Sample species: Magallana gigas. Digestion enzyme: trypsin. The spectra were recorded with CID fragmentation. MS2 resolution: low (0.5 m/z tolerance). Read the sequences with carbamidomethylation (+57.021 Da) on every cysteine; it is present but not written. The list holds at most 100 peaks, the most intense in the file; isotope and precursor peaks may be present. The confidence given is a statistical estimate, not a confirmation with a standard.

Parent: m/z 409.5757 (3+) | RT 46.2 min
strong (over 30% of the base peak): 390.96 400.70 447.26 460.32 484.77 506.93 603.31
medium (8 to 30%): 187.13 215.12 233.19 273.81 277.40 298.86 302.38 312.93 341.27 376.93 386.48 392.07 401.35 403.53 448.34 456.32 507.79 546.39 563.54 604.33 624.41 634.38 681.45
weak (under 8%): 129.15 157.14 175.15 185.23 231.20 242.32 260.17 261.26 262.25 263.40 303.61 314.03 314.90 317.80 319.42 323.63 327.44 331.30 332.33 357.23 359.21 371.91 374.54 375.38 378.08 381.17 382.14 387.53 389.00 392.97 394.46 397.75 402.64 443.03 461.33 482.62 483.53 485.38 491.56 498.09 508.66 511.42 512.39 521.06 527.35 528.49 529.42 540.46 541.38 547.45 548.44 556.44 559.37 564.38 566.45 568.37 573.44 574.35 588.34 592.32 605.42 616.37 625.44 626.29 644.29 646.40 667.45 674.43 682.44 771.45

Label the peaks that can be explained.
447.26: y4+, 546.39: y5+, 273.81: y5++, 603.31: y6+, 302.38: y6++, 674.43: y7+, 771.45: y8+, 386.48: y8++, 506.93: y10++, 563.54: y11++, 215.12: b2+, 456.32: b4+, 277.40: b5++, 624.41: b6+, 312.93: b6++, 681.45: b7+, 341.27: b7++, 390.96: b8++, 129.15: y1-H2O+, 187.13: a2+ or y2-NH3+, 547.45: y5+ M+1, 604.33: y6+ M+1, 625.44: b6+ M+1, 682.44: b7+ M+1

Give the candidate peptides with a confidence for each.
TLKIPAGVDQGK
Match confidence: very strong
Close rivals: none in contention

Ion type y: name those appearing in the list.
y4, y5, y6, y7, y8, y10 and y11.

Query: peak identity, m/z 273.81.
What appears at m/z 273.81 is y5++, namely the last 5 residues (VDQGK), charge 2+.